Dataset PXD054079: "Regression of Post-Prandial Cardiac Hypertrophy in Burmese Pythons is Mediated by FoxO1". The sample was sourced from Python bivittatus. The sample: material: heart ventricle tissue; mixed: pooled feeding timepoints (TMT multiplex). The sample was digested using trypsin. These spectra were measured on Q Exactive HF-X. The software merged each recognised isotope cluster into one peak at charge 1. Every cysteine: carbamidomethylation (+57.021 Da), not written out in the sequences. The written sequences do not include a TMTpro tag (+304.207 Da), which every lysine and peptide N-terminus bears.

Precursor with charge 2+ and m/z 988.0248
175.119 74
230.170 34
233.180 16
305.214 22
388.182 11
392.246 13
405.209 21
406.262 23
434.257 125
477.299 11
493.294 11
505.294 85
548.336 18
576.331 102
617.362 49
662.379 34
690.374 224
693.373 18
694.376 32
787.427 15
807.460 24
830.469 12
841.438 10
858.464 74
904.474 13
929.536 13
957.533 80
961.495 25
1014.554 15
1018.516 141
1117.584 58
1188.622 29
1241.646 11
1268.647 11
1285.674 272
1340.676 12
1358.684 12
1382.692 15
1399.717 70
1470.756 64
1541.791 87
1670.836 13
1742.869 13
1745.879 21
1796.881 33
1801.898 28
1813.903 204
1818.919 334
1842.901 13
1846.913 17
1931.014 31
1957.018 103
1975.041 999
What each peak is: y1 at 175.119, y3 at 405.209, y5 at 617.362, y8 at 904.474, y9 at 961.495, y10 at 1018.516, y11 at 1117.584, y12 at 1188.622, y13 at 1285.674, y14 at 1399.717, y15 at 1470.756, y16 at 1541.791, b1 at 434.257, b2 at 505.294, b3 at 576.331, b4 at 690.374, b5 at 787.427, b6 at 858.464, b7 at 957.533, b8 at 1014.554, b12 at 1358.684, y3-NH3 at 388.182, y13-NH3 at 1268.647, y14-NH3 at 1382.692, b6-NH3 at 841.438, b12-H2O at 1340.676, a1 at 406.262, a2 at 477.299, a3 at 548.336, a4 at 662.379, a6 at 830.469, a7 at 929.536, parent at 1975.041, whole tag at 305.214
Rank 1: EAANPAVGGGTELVTER, confident
Modifications: only the fixed ones; Elemental formula: C77[13C]7H140N22[15N]2O30; Calculated mass: 1974.0343 Da; Precursor mass error: +0.4 ppm; Matched intensity: 74%; Bonds covered: 12 of 16; Protein: Uncharacterized protein LOC103049227 isoform X1 (LOC103049227, A0A9F2N721); Taxon: Python bivittatus; Residues whose order the peaks leave open: G10-E12, L13-V14, T15-E16